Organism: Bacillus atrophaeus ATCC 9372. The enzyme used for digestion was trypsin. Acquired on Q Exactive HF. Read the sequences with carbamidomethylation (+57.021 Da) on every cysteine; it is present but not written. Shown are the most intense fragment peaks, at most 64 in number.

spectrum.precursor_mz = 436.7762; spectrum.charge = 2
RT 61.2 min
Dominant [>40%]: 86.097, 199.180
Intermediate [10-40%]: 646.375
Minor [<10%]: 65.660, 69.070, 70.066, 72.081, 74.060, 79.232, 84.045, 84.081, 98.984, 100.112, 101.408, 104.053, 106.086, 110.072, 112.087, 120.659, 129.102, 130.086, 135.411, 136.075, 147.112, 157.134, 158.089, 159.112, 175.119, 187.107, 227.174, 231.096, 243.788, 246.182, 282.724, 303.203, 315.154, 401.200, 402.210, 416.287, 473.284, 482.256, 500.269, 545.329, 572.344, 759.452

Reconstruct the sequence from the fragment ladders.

The precursor appears at m/z 436.7762 with charge 2+; its neutral mass is 871.538 Da.

y-ion series, C-terminus onward, starting at 19.018 (water plus a proton):
y1 147.112: +128.094 = K
y2 246.182: +99.070 = V
y3 303.203: +57.021 = G
y4 416.287: +113.084 = L/I
y5 545.329: +129.042 = E
y6 646.375: +101.046 = T
y7 759.452: +113.077 = L/I
Subtract the last y ion from the whole peptide (MH+): 113.09 = L/I

The sequence assigned to this spectrum is IITELGVK, and its computed mass is 871.538 Da. Note that the steps do not separate L from I.

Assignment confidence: 0.99
Interpreted peaks: 86.097 imm. L/I | 199.180 a2+ | 646.375 y6+ | 416.287 y4+ | 227.174 b2+ | 303.203 y3+ | 84.081 imm. K-NH3 | 72.081 imm. V | 129.102 y1-H2O+ | 401.200 internal TELG | 147.112 y1+ | 759.452 y7+ | 231.096 internal TE | 130.086 y1-NH3+ | 545.329 y5+ | 84.045 imm. E-H2O | 246.182 y2+ | 74.060 imm. T